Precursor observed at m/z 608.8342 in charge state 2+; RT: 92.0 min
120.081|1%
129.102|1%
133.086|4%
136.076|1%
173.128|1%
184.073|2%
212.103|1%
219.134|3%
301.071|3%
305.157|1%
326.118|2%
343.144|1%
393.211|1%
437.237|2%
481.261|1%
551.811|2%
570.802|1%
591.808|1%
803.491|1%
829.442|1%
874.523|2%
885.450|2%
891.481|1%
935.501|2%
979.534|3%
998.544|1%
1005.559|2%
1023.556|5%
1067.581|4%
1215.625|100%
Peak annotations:
* 219.134 = y2
* 874.523 = y8
* 551.811 = y10²⁺
* 885.450 = b8
* 326.118 = b3-NH3
* 1005.559 = y9
* 803.491 = y7
* 998.544 = b9
* 212.103 = b2
* 343.144 = b3
Peptide call: NPMATEKLLSL
Conf.: 0.90
Other contenders: none in contention
PTMs: none; Elemental formula: C53H93N13O17S; Mass error: +0.4 ppm; Intensity explained: 11%; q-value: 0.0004; Source protein: Sister chromatid cohesion protein PDS5 homolog A (PDS5A, Q29RF7); Species: Homo sapiens; Observed mass: 1215.654 Da; Stretches of unproven order: T5-L8, S10-L11

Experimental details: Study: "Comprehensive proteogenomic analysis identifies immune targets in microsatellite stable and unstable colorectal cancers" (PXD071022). Taxon: Homo sapiens. Conditions of this sample: material: primary tumor tissue (colon); clinical group: colorectal adenocarcinoma; extract: HLA class I peptides (W6/32 immunoprecipitation). The spectra come from peptides that were not subjected to protease digestion. Mass spectrometer: Orbitrap Ascend.